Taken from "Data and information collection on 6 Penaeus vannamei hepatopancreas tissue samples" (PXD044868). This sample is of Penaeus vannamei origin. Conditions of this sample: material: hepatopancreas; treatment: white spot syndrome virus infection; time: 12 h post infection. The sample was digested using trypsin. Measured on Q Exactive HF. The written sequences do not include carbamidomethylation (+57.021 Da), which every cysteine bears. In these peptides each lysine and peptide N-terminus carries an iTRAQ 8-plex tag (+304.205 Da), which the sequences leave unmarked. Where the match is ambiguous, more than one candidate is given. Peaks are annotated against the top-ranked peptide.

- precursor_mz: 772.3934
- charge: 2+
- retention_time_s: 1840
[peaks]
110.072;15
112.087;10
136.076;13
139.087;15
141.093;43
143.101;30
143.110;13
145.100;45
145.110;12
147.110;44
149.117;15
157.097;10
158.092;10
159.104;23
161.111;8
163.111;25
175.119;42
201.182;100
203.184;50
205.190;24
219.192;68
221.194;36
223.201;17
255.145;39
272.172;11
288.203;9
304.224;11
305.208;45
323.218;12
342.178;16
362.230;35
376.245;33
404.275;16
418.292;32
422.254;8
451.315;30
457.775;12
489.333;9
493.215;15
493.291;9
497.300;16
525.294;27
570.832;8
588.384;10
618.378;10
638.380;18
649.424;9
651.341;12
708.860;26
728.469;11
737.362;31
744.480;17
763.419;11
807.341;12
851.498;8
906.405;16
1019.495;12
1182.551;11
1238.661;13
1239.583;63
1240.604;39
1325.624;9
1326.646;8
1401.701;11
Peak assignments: 175.119 y1, 362.230 b1, 525.294 b2, 638.380 b3, 497.300 a2, 906.405 y8, 493.215 y4, 136.076 Y immonium, 1019.495 y9, 807.341 y7, 1182.551 y10, 112.087 R-17 immonium, 158.092 y1-17, 851.498 b5
Sequences that fit: {"GYIVNAEACSR": "99%"}
PTMs: only the fixed ones | Calculated mass: 1542.7767 Da | Explained intensity: 17% | Bonds covered: 7 of 10 | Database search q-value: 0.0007 | Residues whose order the peaks leave open: A6-E7, A8-S10